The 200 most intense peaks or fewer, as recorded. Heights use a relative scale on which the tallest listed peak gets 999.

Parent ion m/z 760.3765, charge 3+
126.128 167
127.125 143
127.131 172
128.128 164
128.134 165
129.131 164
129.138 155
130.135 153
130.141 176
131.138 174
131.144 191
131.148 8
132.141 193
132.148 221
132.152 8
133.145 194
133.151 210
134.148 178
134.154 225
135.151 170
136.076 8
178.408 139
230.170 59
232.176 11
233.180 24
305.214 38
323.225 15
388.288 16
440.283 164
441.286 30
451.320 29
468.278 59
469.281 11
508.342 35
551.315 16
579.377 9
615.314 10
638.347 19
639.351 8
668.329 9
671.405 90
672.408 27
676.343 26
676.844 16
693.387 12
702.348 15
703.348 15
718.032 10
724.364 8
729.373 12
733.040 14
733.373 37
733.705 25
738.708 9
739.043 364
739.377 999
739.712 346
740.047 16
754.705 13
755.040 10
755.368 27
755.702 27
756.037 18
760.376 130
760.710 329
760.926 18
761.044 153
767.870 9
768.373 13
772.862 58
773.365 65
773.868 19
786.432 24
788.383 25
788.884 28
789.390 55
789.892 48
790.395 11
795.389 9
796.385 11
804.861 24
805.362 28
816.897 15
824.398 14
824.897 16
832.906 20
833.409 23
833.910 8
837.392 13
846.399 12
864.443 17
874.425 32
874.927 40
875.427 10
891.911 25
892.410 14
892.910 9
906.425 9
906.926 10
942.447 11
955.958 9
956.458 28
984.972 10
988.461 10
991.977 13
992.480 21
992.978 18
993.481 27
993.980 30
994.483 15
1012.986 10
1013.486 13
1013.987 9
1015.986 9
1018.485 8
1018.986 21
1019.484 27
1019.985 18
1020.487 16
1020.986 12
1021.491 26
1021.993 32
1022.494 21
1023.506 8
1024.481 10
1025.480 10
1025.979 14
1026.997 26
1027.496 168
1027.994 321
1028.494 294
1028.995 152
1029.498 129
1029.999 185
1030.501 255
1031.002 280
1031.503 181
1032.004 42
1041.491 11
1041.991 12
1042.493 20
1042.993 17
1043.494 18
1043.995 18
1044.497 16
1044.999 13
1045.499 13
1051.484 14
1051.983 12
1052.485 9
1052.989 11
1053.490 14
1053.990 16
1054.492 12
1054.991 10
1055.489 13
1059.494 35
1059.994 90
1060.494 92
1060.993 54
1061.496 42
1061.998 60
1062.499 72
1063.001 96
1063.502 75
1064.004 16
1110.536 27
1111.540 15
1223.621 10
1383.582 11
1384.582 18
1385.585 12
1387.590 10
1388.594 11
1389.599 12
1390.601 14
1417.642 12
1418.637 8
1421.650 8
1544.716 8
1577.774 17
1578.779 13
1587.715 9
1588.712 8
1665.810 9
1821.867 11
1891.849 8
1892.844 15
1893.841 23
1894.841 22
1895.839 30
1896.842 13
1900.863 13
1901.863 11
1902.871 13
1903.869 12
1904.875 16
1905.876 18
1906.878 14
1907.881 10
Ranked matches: {"(tmtpro)-YM(ox)SPEQISSQDYGK(tmtpro) with a sodium ion in place of a proton (+21.982 Da); the site is not settled": "40%"}
Peak assignments:
mz,ion
126.13,reporter
127.13,reporter
127.13,reporter
128.13,reporter
128.13,reporter
129.13,reporter
129.14,reporter
130.14,reporter
130.14,reporter
131.14,reporter
131.14,reporter
131.15,reporter
132.14,reporter
132.15,reporter
132.15,reporter
133.15,reporter
133.15,reporter
134.15,reporter
134.15,reporter
135.15,reporter
136.08,imm Y
305.21,whole tag
440.28,a1
441.29,a1 isotope
451.32,y1
468.28,b1
469.28,b1 isotope
508.34,y2
551.32,b2-CH4SO
615.31,b2
638.35,b3-CH4SO
639.35,b3-CH4SO isotope
671.41,y3
672.41,y3 isotope
676.34,y9++
676.84,y9++ isotope
702.35,b3
739.04,prec-CH4SO+++
754.71,prec-NH3+++
755.04,prec-NH3+++ isotope
760.38,prec+++
760.71,prec+++ isotope
761.04,prec+++ 2nd isotope
789.39,y11++
789.89,y11++ isotope
790.40,y11++ 2nd isotope
824.40,y12-NH3++
824.90,y12-NH3++ isotope
832.91,y12++
833.41,y12++ isotope
833.91,y12++ 2nd isotope
864.44,b5-CH4SO
874.43,y13-CH4SO++
874.93,y13-CH4SO++ isotope
875.43,y13-CH4SO++ 2nd isotope
906.43,y13++
906.93,y13++ isotope
1110.54,y7
1111.54,y7 isotope
1223.62,y8
1544.72,b11-CH4SO
1577.77,y11
1578.78,y11 isotope

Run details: Species sampled: Homo sapiens. Proteins were cut into peptides with trypsin. These are HCD spectra acquired on Orbitrap Fusion Lumos.